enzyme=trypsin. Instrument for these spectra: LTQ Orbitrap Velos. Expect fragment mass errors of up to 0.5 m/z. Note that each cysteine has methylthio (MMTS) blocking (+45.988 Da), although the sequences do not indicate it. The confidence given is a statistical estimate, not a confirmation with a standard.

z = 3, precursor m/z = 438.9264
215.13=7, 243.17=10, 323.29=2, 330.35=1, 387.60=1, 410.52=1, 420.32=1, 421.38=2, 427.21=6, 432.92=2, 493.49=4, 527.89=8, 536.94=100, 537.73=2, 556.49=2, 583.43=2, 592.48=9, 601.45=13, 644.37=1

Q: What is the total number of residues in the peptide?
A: 11 residues in total.

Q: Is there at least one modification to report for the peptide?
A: No, there is none to report.

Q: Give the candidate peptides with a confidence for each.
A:
1. LESLVEDLIKR: high

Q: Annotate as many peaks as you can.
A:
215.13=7 a_2, 243.17=10 b_2, 323.29=2 unknown, 330.35=1 unknown, 387.60=1 unknown, 410.52=1 unknown, 420.32=1 unknown, 421.38=2 unknown, 427.21=6 unknown, 432.92=2 unknown, 493.49=4 y_8^2+, 527.89=8 y_9-H2O^2+, 536.94=100 y_9^2+, 537.73=2 unknown, 556.49=2 unknown, 583.43=2 unknown, 592.48=9 y_10-H2O^2+, 601.45=13 y_10^2+, 644.37=1 unknown

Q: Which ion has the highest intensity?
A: The peak at m/z 536.94 is y_9^2+: the last 9 residues (SLVEDLIKR), charge 2+.